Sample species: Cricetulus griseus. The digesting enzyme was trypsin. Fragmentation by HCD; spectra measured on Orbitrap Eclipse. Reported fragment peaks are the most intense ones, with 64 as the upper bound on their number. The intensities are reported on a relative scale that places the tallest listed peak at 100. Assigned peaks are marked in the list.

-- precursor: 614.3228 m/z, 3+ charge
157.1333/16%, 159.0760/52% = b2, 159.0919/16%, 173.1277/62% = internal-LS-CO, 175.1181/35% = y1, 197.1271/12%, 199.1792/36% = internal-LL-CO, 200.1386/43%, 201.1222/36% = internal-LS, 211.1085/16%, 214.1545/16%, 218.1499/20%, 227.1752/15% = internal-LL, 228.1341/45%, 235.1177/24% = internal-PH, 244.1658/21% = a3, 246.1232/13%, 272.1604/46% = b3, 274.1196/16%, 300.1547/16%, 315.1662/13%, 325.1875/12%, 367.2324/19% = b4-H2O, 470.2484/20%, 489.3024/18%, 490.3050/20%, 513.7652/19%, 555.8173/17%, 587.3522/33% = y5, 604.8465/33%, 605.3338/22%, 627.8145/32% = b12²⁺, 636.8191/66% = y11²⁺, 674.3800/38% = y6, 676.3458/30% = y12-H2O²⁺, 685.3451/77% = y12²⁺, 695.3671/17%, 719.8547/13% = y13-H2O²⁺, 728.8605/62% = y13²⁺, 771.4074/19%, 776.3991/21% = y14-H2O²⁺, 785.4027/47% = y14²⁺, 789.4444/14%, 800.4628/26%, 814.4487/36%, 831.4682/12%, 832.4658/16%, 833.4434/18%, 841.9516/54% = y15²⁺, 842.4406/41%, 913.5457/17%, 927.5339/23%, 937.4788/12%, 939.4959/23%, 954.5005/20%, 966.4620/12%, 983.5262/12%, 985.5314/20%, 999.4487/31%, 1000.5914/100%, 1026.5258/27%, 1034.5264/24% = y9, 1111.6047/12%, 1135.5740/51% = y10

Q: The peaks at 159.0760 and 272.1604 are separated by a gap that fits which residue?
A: It works out to 113.0844, which fits leucine or isoleucine (L/I) (residue mass 113.0841).

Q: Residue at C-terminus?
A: Arginine (R)

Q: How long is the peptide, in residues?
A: The peptide is 17 residues long.

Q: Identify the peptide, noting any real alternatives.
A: SALLSPHTC[Carbamidomethyl]SISGLLER [0.99]

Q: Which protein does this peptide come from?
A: N-lysine methyltransferase SETD6 (Setd6, A0A061IAK5), residues 109 to 125 (not unique: other genes encoding it, 1).

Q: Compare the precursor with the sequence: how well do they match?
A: m/z (calc) = 614.3244; error = -2.6 ppm.

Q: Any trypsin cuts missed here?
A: No.

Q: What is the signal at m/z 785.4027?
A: The ion y14²⁺ gives the peak at m/z 785.4027; it corresponds to the last 14 residues (LSPHTCSISGLLER), charge 2+.